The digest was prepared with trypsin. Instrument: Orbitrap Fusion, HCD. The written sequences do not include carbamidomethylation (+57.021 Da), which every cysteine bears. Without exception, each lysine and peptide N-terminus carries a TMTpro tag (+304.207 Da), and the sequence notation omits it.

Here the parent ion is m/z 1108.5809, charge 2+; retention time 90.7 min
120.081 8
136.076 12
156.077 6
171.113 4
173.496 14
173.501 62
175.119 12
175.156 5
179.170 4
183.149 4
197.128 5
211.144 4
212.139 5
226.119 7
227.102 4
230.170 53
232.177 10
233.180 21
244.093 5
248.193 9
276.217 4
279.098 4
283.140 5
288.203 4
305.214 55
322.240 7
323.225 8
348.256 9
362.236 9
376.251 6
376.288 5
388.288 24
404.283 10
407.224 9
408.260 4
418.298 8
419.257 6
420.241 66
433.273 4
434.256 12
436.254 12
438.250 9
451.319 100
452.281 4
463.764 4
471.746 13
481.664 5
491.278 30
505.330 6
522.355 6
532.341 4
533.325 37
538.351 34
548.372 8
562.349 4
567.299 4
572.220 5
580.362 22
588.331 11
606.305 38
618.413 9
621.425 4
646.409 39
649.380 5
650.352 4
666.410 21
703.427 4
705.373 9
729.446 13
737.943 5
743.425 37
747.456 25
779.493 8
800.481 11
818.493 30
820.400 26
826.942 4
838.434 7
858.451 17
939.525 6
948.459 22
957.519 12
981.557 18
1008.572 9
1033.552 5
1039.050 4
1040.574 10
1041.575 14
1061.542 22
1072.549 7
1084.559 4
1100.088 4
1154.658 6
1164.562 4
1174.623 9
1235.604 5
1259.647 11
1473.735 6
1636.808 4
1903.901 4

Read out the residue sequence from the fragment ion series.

Taking the precursor at m/z 1108.5809 with its charge of 2+, we get a neutral mass of 2215.147 Da.

Starting from water plus a proton (19.018), the y series reads from the C-terminus:
y1 451.319: +432.301 = K(+304.21)
y2 580.362: +129.043 = E
y3 743.425: +163.063 = Y
y4 858.451: +115.026 = D
y5 957.519: +99.068 = V
y6 1072.549: +115.030 = D
y7 1235.604: +163.055 = Y
End of the y ladder to MH+: 980.55 = a gap, not read here

From the N-terminus, the b series, with one proton (1.007) as its origin:
b1 420.241: +419.234 = D with the terminal +304.21
b2 533.325: +113.084 = L/I
b3 646.409: +113.084 = L/I
b4 747.456: +101.047 = T
b5 818.493: +71.037 = A
b6 981.557: +163.064 = Y
b8 1259.647: +278.090 = maybe D + Y, or F + M, or M + M(+15.99); order not shown
b10 1473.735: +214.088 = maybe D + V; order not shown
b11 1636.808: +163.073 = Y
Delta (MH+ - H2O - last b): 561.34 = maybe E + K(+304.21); order not shown

We match the spectrum to DLLTAYYDVDYEK, calculated mass 2215.155 Da. Caveat: nothing in these steps tells L from I.

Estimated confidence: 99%
Peaks accounted for: 136.08 [immonium Y], 305.21 [intact tag], 420.24 [b1], 451.32 [y1], 505.33 [a2], 533.33 [b2], 562.35 [y2-18], 580.36 [y2], 618.41 [a3], 646.41 [b3], 729.45 [b4-18], 743.43 [y3], 747.46 [b4], 800.48 [b5-18], 818.49 [b5], 858.45 [y4], 957.52 [y5], 981.56 [b6], 1072.55 [y6], 1235.60 [y7], 1259.65 [b8], 1473.74 [b10], 1636.81 [b11]